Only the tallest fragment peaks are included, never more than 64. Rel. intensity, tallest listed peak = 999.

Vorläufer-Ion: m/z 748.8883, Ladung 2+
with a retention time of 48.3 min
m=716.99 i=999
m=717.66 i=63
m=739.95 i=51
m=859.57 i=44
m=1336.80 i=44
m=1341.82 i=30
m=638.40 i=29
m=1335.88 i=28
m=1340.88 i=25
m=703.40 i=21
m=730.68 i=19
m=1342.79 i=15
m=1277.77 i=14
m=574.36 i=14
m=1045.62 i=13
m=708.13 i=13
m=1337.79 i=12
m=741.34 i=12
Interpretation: (+304.21)-M(+15.99)ADEIQSGLGR - likely
Observed mass: 1495.762 Da
Peak assignments: 638.40 b3, 739.95 parent-18(2+), 859.57 y8

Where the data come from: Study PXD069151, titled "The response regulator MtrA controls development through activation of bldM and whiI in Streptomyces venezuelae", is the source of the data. The analysed material came from Streptomyces venezuelae. Sample conditions: strain: NRRL B-65442; material: mycelium from agar colonies; time: 5 days; mixed channels: wild type and mtrA deletion, each on MYM agar and R2YE agar; genome: NZ_CP018074.1. Proteins were proteolysed with trypsin. Spectra from Orbitrap Eclipse, fragmentation method CID. Fragment m/z values are accurate only to about 0.5.